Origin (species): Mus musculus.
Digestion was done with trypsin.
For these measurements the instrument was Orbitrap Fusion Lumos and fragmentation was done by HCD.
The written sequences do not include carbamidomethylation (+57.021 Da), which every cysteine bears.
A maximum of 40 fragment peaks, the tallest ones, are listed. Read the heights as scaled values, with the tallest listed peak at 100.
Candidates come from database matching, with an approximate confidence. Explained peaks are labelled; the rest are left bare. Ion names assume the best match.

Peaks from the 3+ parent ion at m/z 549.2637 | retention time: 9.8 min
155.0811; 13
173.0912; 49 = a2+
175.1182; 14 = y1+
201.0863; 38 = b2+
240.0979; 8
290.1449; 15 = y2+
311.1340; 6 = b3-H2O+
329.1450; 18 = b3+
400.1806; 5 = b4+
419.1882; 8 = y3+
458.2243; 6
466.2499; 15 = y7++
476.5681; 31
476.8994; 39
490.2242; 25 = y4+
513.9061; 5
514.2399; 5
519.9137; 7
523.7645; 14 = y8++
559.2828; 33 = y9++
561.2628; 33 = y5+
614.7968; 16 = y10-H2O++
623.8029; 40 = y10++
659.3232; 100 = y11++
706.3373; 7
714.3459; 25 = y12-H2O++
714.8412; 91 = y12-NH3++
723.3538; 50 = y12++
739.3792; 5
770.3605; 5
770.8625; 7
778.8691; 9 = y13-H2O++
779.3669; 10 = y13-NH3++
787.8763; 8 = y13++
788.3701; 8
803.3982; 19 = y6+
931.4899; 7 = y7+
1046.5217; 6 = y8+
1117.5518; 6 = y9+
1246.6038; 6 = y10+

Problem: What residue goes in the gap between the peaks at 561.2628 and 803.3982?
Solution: Delta = 242.1354; match: lysine (K) with a diglycine remnant of ubiquitin (residue mass 242.1379).

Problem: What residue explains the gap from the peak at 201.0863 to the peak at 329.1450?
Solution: Taking the difference yields 128.0587, in agreement with glutamine (Q), residue mass 128.0586.

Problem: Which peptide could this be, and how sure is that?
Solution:
1. AEQAEADKK[+114.0429]AAEDR, very likely